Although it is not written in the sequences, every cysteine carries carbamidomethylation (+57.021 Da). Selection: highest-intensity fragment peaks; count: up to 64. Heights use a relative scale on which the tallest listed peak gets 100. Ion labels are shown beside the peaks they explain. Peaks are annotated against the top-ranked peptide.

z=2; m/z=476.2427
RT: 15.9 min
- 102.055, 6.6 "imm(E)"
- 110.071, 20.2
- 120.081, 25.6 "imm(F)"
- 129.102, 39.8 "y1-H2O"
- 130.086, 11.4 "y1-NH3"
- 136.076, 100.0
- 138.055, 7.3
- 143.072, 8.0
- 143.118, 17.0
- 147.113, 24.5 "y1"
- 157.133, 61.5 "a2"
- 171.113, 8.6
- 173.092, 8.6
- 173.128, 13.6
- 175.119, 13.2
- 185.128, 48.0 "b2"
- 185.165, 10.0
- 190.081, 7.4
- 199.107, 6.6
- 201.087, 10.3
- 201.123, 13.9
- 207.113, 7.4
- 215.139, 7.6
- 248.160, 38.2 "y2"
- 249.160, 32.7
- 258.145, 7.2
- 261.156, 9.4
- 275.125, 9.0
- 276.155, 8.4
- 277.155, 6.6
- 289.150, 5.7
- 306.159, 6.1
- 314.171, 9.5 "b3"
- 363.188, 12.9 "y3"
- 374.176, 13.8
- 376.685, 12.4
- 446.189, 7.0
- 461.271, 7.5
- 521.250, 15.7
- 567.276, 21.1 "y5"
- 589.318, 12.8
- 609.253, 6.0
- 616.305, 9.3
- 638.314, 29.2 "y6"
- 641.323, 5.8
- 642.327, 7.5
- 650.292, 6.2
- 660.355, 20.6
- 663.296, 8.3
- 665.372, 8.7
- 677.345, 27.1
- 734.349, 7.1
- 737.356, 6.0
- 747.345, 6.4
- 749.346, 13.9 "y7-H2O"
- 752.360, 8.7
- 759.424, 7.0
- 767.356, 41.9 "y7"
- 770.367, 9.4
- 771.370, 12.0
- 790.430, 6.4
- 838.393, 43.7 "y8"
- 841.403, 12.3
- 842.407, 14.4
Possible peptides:
- IAEAGFDTK | low, 50%
- LAEAGFDTK | low, 50%
The sequence fits with Ile and with Leu.
Observed mass: 950.471 Da

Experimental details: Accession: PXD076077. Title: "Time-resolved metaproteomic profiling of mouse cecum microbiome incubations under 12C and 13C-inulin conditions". Protease used: trypsin. MS instrument: Orbitrap Fusion | fragmentation: HCD.